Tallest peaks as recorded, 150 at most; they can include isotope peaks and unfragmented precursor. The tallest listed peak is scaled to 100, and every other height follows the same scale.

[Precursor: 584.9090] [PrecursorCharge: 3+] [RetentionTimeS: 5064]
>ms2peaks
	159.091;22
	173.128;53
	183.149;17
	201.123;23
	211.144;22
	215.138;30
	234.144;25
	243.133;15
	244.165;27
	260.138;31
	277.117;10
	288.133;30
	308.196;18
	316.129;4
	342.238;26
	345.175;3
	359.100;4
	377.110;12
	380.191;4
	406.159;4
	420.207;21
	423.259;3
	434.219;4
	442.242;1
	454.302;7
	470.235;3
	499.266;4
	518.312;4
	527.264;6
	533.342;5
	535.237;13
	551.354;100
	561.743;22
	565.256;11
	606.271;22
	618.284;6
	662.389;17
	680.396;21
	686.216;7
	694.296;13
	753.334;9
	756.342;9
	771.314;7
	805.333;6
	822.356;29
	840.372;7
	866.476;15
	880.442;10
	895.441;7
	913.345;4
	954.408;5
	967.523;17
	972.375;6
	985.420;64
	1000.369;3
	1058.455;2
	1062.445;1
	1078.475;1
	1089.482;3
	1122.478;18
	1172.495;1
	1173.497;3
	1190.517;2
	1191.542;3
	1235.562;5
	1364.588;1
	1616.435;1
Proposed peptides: no confident match

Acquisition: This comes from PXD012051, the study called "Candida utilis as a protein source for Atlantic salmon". The biological material was derived from Salmo salar. Sample details: material: blood plasma. Digest: trypsin. Data acquired on Q Exactive.